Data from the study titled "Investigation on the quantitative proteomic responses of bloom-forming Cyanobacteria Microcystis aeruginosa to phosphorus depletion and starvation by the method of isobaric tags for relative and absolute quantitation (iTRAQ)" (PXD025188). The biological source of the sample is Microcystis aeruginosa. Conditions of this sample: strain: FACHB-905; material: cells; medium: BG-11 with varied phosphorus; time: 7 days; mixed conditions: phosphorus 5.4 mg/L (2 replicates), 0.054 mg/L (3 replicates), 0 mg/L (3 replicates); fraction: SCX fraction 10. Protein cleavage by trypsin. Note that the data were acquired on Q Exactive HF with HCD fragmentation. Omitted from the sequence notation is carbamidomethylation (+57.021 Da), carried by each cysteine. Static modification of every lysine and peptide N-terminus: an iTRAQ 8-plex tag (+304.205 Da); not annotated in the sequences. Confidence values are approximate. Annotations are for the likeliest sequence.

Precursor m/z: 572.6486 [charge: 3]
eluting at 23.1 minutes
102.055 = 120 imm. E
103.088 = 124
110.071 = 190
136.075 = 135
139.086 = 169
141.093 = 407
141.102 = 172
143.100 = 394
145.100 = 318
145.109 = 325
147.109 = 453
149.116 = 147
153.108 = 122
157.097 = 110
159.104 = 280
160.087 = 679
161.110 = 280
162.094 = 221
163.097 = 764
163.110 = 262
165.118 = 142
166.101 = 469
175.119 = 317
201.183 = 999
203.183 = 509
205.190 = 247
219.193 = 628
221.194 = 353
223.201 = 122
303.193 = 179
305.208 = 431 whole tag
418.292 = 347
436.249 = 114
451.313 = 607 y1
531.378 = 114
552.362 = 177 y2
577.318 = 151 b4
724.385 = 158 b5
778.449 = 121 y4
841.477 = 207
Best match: GTGGFVDPETK [0.90]
Mods: only the fixed ones | Molecular formula: C62[13C]14H122N18[15N]2O24 | Theoretical neutral mass: 1714.9351 Da | Mass error: -6.5 ppm | Matched intensity: 15% | Backbone bonds with an ion: 5 of 10 | Protein match: Peptidyl-prolyl cis-trans isomerase (ppiB, B0JTK1) | Taxon: Microcystis aeruginosa | Residues the ladder does not order: G1-G4, V6-D7, P8-E9